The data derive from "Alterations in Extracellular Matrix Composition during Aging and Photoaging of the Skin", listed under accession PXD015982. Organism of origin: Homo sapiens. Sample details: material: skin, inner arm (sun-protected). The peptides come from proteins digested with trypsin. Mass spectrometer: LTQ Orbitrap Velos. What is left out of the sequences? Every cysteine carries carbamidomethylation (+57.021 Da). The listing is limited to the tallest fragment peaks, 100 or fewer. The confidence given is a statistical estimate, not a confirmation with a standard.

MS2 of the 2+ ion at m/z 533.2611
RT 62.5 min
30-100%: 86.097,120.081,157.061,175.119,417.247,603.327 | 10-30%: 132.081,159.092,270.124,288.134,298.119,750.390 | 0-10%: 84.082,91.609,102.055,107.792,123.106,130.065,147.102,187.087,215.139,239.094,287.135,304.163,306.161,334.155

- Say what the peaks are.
  y1 +R = 175.12, y2 +E = 304.16, y3 +L = 417.25, y4 +W = 603.33, y5 +F = 750.39, y2-NH3 = 287.14, b2-H2O = 298.12, a1 = 102.06, a2 = 288.13, int(WF-CO) = 306.16, int(WF) = 334.16, L/I immonium = 86.10, F immonium = 120.08, W immonium = 159.09

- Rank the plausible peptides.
    EWFWLER - 99%